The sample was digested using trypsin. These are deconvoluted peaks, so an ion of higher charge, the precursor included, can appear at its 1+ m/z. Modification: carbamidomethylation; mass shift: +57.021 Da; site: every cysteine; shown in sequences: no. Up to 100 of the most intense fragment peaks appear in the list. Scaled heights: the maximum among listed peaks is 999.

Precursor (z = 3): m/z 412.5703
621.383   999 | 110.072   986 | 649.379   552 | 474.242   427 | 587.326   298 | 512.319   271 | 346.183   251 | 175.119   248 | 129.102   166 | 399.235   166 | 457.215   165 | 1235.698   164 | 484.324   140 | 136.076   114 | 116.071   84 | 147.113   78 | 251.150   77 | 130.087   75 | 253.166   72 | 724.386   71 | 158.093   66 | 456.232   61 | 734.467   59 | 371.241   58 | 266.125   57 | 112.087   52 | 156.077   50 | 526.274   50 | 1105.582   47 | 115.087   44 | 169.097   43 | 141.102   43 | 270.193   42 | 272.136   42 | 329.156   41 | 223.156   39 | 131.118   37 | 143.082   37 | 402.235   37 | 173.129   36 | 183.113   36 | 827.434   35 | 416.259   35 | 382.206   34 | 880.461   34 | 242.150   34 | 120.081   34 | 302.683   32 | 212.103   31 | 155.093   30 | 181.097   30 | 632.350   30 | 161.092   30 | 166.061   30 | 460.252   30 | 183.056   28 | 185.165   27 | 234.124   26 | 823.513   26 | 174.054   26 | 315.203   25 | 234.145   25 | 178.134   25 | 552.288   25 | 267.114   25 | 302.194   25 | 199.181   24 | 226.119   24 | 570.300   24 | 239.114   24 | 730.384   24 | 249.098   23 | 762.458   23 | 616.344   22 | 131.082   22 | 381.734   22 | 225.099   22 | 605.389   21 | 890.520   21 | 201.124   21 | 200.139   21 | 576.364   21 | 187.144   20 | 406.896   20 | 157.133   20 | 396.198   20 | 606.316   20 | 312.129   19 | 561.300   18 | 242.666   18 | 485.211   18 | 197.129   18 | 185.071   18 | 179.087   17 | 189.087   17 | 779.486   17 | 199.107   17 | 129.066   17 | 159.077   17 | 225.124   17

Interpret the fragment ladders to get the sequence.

The precursor has m/z 412.5703 and charge 3+, which gives a neutral mass of 1234.689 Da.

y ions read from the C-terminal end; the starting point is water plus a proton (19.018):
y1 175.119: +156.101 = R
y3 346.183: +171.064 = possibly G + N (order not shown)
y4 474.242: +128.059 = Q
y5 587.326: +113.084 = L/I
y6 724.386: +137.060 = H
Delta (MH+ - last y): 511.31 = a gap, not read here

Beginning at a proton (1.007), read the b ions from the N-terminus:
b2 270.193: +269.186 = possibly L/I + R (order not shown)
b3 399.235: +129.042 = E
b4 512.319: +113.084 = L/I
b5 649.379: +137.060 = H
b6 762.458: +113.079 = L/I
b7 890.520: +128.062 = Q
MH+ minus water minus the last b ion: 327.17 = a gap, not read here

So far the sequence reads [269.186 Da]ELHLQ[171.064 Da]R, with masses in place of the unread parts. I and L are not distinguished.

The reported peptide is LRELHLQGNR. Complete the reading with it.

LR accounts for the 269.186 gap (calc. 269.185).
GN accounts for the 171.064 gap (calc. 171.064).
Peptide mass: 1234.689 Da (calculated).

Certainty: 0.99
Labelled peaks: 110.07 -> imm H, 112.09 -> imm R-NH3, 158.09 -> y1-NH3+, 175.12 -> y1+, 223.16 -> int. LH-CO, 242.15 -> int. LQ, 251.15 -> int. LH, 253.17 -> b2-NH3+, 270.19 -> b2+, 272.14 -> y2-NH3+, 329.16 -> y3-NH3+, 346.18 -> y3+, 371.24 -> a3+, 381.73 -> b6++, 382.21 -> b3-NH3+, 399.24 -> b3+, 406.90 -> parent-NH3+++, 456.23 -> y4-H2O+, 457.22 -> y4-NH3+, 474.24 -> y4+, 484.32 -> a4+, 512.32 -> b4+, 570.30 -> y5-NH3+, 587.33 -> y5+, 621.38 -> a5+, 632.35 -> b5-NH3+, 649.38 -> b5+, 724.39 -> y6+, 734.47 -> a6+, 762.46 -> b6+, 890.52 -> b7+, 1105.58 -> y9-NH3+, 1235.70 -> parent+